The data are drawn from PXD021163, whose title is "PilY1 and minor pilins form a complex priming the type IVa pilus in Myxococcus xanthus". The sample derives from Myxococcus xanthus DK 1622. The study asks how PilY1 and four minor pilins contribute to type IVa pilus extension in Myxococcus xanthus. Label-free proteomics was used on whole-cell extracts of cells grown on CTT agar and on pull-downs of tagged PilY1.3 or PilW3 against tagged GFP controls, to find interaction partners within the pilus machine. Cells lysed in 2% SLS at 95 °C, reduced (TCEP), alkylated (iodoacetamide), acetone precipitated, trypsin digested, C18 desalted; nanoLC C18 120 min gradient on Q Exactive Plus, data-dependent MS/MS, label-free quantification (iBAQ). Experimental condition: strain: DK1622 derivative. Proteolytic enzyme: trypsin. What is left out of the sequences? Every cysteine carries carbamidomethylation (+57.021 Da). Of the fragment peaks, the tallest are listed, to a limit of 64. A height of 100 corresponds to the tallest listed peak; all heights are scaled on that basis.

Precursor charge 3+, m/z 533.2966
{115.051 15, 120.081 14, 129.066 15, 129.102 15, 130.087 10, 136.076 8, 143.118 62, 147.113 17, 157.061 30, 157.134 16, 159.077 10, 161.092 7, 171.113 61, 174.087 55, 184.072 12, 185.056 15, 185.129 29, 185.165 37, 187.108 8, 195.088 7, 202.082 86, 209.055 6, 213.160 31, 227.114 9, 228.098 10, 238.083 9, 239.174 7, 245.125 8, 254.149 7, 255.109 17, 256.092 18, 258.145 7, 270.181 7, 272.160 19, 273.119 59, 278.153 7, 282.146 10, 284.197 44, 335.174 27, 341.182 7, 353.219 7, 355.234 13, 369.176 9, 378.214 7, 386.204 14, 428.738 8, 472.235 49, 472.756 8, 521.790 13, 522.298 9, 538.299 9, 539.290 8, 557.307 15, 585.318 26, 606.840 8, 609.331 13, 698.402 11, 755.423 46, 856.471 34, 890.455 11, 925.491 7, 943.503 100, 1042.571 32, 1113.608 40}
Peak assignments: {"y1+ +K": 147.113, "y2+ +M": 278.153, "y3+ +G": 335.174, "y4+ +H": 472.235, "y5+ +L": 585.318, "y6+ +L": 698.402, "y7+ +G": 755.423, "y7++": 378.214, "y8+ +T": 856.471, "y8++": 428.738, "y9+ +S": 943.503, "y10+ +V": 1042.571, "y10++": 521.790, "y11+ +A": 1113.608, "y11++": 557.307, "y12++ +V": 606.840, "b2+ +NS": 202.082, "b3+ +A": 273.119, "b4+ +L": 386.204, "y1-H2O+": 129.102, "y1-NH3+": 130.087, "y9-H2O+": 925.491, "b2-H2O+": 184.072, "b2-NH3+": 185.056, "b3-H2O+": 255.109, "b3-NH3+": 256.092, "b4-NH3+": 369.176, "b6-H2O+": 538.299, "a2+": 174.087, "a3+": 245.125, "internal VA-CO": 143.118, "internal AL-CO": 157.134, "internal SA": 159.077, "internal VA": 171.113, "internal AL": 185.129, "internal LV-CO": 185.165, "internal VS": 187.108, "internal HG": 195.088, "internal LV": 213.160, "internal SAL-H2O": 254.149, "internal AVS": 258.145, "internal VAV": 270.181, "internal SAL": 272.160, "internal ALV": 284.197, "internal ALVA": 355.234}
Call: NSALVAVSTGLLHGMK (firm)
PTMs: none | Formula: C69H120N20O21S | Matched intensity: 85% | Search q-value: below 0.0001 | Source protein: Protease HtpX homolog (htpX, Q1DEU3) | Position in protein: 127-142 | Neutral mass: 1596.868 Da | Order not fixed by the main ion series: N1-S2